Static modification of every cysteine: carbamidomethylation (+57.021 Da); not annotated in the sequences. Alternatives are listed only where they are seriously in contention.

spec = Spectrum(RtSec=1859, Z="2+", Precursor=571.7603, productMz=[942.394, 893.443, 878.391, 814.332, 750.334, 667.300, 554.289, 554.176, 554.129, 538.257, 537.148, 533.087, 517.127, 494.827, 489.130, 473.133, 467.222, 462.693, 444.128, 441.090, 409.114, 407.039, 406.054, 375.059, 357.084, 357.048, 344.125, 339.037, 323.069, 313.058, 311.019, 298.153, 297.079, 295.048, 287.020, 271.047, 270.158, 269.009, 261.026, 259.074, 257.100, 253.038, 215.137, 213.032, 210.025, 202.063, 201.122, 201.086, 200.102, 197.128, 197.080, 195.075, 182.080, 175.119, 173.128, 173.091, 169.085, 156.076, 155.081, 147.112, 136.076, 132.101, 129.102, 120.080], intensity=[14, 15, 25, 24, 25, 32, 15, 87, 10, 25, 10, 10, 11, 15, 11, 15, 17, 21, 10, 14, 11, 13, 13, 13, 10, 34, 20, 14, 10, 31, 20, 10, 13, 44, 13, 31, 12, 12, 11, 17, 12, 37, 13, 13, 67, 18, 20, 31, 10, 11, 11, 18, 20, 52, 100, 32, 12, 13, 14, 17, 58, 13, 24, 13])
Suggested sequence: SLQM(+15.99)EAYER
Chance of being right: 99%
Chemical formula: C47H75N13O18S
Calculated mass: 1141.5074 Da
Mass error: -1.2 ppm
Protein: Serine/threonine-protein kinase MRCK beta (CDC42BPB, Q9Y5S2)
Residues: 437-445
Measured neutral mass: 1141.506 Da
Fragment assignments: a2 at 173.128, imm Y at 136.076, y1 at 175.119, y5 at 667.300, y4 at 538.257, y7-CH4SO at 878.391, y6-CH4SO at 750.334, y6 at 814.332, y7-H2O 2+ at 462.693, b2 at 201.122, y3 at 467.222, y7 at 942.394

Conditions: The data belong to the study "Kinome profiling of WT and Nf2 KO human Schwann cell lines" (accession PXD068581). The sample was obtained from Homo sapiens. Cell lysates (1 mg protein) enriched on multiplexed kinase inhibitor beads (MIB), eluted, reduced, alkylated, trypsin digested, desalted; nanoLC C18 120-min gradient, Orbitrap data-dependent HCD MS/MS. Sample conditions: strain: hTERT ipn02.3 2lambda Schwann cell line; material: cultured Schwann cells; genotype: NF2 knockout; clone: NF2 knockout clone 3; medium: DMEM with 10% fetal bovine serum; extract: multiplexed kinase inhibitor bead (MIB) enrichment. enzyme=trypsin. The measurements used Q Exactive HF as the mass spectrometer and HCD for fragmentation.